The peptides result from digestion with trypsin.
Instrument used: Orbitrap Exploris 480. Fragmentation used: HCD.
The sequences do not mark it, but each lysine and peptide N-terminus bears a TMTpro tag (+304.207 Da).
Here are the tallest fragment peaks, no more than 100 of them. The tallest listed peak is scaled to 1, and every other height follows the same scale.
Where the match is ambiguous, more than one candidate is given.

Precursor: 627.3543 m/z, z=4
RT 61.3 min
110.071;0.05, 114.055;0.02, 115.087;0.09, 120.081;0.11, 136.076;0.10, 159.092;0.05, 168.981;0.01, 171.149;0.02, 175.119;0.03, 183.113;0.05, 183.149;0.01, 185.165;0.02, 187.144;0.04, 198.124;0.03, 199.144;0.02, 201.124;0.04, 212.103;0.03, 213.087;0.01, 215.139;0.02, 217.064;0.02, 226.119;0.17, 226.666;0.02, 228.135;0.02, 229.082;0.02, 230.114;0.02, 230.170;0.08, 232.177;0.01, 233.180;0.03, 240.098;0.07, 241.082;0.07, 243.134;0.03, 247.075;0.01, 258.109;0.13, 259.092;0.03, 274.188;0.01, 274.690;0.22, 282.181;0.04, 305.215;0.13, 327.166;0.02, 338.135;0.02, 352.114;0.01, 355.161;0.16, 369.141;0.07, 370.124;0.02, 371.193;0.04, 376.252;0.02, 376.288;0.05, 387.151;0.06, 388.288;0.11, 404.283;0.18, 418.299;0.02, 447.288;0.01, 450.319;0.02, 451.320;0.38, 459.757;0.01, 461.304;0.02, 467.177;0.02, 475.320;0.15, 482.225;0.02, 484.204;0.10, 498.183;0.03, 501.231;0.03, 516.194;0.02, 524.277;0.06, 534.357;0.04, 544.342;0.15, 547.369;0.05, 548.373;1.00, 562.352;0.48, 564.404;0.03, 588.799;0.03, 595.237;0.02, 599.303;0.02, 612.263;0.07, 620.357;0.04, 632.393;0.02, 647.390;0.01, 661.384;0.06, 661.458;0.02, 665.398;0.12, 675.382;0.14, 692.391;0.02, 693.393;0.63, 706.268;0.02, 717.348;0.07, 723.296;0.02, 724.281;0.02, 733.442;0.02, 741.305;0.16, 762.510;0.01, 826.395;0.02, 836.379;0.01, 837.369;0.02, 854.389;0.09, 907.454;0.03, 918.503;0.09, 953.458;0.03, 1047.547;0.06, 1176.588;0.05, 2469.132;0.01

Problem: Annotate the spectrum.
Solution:
m/z 451.320: y1 +K
m/z 548.373: y2 +P
m/z 274.690: y2++
m/z 661.458: y3 +I
m/z 762.510: y4 +T
m/z 404.283: b1 +V
m/z 475.320: b2 +A
m/z 562.352: b3 +S
m/z 693.393: b4 +M
m/z 918.503: b6 +PQ
m/z 1047.547: b7 +E
m/z 1176.588: b8 +E
m/z 544.342: b3-H2O
m/z 675.382: b4-H2O
m/z 376.288: a1
m/z 534.357: a3
m/z 665.398: a4
m/z 171.149: VV-CO internal
m/z 183.113: VT-H2O internal
m/z 187.144: TI-CO internal
m/z 198.124: PQ-CO internal
m/z 199.144: VV internal
m/z 201.124: VT internal
m/z 215.139: TI internal
m/z 226.119: PQ internal
m/z 230.114: QE-CO internal
m/z 240.098: QE-H2O internal
m/z 241.082: EE-H2O internal
m/z 243.134: EL internal
m/z 258.109: QE internal
m/z 259.092: EE internal
m/z 355.161: PQE internal
m/z 369.141: QEE-H2O internal
m/z 371.193: QEL internal
m/z 387.151: QEE internal
m/z 484.204: PQEE internal
m/z 516.194: EEQE internal
m/z 612.263: PQEEQ internal
m/z 741.305: PQEEQE internal
m/z 305.215: cleaved tag

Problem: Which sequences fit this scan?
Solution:
* VASMPQEEQELVVTIPK (very strong)

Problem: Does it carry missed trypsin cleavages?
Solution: The peptide contains none.

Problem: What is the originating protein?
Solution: Bromodomain-containing protein 2 (BRD2, P25440), residues 177 to 193.

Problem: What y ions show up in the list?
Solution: y1, y2, y3 and y4.

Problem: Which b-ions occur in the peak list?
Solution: b1, b2, b3, b4, b6, b7 and b8.